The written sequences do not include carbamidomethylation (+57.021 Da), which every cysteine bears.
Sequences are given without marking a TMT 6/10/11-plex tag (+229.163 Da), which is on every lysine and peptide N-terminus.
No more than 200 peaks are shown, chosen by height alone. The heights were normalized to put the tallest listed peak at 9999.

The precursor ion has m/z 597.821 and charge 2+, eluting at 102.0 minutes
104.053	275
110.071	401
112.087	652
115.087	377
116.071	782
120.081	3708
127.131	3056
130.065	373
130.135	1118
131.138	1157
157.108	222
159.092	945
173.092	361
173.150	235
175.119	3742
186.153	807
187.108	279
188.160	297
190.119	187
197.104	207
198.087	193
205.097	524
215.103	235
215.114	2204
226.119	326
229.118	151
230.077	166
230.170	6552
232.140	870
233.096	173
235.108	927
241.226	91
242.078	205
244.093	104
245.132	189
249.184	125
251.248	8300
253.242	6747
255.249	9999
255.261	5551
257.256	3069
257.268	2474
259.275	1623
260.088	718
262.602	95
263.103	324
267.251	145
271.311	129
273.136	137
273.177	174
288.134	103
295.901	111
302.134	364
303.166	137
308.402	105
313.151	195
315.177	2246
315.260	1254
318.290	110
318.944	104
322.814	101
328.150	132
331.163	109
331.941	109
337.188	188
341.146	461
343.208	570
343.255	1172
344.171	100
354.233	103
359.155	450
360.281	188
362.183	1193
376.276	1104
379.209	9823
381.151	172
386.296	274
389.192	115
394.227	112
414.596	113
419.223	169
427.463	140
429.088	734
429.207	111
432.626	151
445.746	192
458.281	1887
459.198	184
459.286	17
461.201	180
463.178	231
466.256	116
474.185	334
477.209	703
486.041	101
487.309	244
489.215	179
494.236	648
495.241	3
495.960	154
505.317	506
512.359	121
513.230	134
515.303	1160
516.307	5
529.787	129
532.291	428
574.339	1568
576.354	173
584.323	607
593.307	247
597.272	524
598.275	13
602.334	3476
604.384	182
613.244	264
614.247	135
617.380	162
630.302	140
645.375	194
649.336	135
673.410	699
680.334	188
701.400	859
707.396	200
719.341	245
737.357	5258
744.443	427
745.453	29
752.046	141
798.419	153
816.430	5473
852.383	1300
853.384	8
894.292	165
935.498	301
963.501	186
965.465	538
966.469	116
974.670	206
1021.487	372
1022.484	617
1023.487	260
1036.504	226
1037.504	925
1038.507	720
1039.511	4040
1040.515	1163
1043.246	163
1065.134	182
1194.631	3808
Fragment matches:
y3 379.209
whole tag 230.170
b6 816.430
y7 737.357
precursor 1194.631
y1 175.119
imm(F) 120.081
b4 602.334
tag reporter 127.131
y2-NH3 215.114
b2 458.281
a4 574.339
y8 852.383
a1 315.260
y3-NH3 362.183
b1 343.255
b3 515.303
tag reporter 131.138
tag reporter 130.135
y2 232.140
b5 701.400
int. DGS 260.088
y4-NH3 477.209
a5 673.410
imm(R-NH3) 112.087
y4 494.236
b4-H2O 584.323
int. DGSV 359.155
int. SVD 302.134
a7 935.498
y5 593.307
y7-H2O 719.341
a3 487.309
y1-H2O 157.108
int. DGS-H2O 242.078
y6 680.334
b7 963.501
b6-H2O 798.419
b2+i 459.286
y8+i 853.384
b3+i 516.307
y4+i 495.241
Matches:
* LDGSVDFGR 99%
Modified residues: only the fixed ones
Theoretical neutral mass: 1193.6243 Da
Share of listed intensity explained: 49%
Cleavages seen: 8 of 8
Measured neutral mass: 1193.627 Da
Residues the ladder does not order: none

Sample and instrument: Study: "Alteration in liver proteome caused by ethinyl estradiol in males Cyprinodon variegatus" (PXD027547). Species sampled: Cyprinodon variegatus. Experimental condition: run type: fraction series; material: liver; sex: male; TMT mix: 5 ethinyl estradiol 100 ng/L pools and 5 solvent control (DMSO) pools; time: 7 days exposure. Proteins were subjected to digestion with trypsin. Instrument of acquisition: LTQ Orbitrap Elite.